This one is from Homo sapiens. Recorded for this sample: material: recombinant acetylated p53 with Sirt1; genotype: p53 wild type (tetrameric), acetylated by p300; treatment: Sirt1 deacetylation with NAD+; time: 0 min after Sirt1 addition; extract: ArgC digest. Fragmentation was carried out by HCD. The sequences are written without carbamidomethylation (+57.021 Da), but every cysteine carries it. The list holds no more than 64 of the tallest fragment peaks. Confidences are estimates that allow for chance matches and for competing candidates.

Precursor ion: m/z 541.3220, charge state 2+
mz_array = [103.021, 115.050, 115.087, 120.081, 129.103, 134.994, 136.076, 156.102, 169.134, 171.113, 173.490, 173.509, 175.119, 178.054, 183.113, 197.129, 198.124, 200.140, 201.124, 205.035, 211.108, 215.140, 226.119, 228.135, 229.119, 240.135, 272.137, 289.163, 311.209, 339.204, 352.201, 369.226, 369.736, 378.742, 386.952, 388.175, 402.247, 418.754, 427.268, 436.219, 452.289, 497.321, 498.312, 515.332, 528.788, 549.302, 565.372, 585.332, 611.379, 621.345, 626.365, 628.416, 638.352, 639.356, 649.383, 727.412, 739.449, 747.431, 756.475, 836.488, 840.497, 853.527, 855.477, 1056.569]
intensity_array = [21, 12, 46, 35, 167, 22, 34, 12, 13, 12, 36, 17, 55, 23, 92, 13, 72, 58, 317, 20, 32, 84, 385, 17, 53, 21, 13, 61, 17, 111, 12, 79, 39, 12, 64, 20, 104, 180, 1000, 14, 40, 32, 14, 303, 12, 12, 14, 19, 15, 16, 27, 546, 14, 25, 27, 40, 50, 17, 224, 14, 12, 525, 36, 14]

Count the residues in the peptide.
9 amino acid residues.

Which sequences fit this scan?
EVPQILINR, 99%

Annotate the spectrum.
{"y1": 175.119, "y2": 289.163, "y3": 402.247, "y4": 515.332, "y5": 628.416, "y6": 756.475, "y6^2+": 378.742, "y7": 853.527, "y7^2+": 427.268, "b2": 229.119, "y2-NH3": 272.137, "y4-H2O": 497.321, "y6-NH3": 739.449, "y7-NH3^2+": 418.754, "b2-H2O": 211.108, "b4-H2O": 436.219, "b5-H2O": 549.302, "a2": 201.124, "VP-CO internal": 169.134, "VP internal": 197.129, "PQ-CO internal": 198.124, "IN-CO internal": 200.140, "PQ internal": 226.119, "IN internal": 228.135, "PQI internal": 339.204, "PQIL internal": 452.289, "PQILI internal": 565.372}

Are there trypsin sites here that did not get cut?
It has none.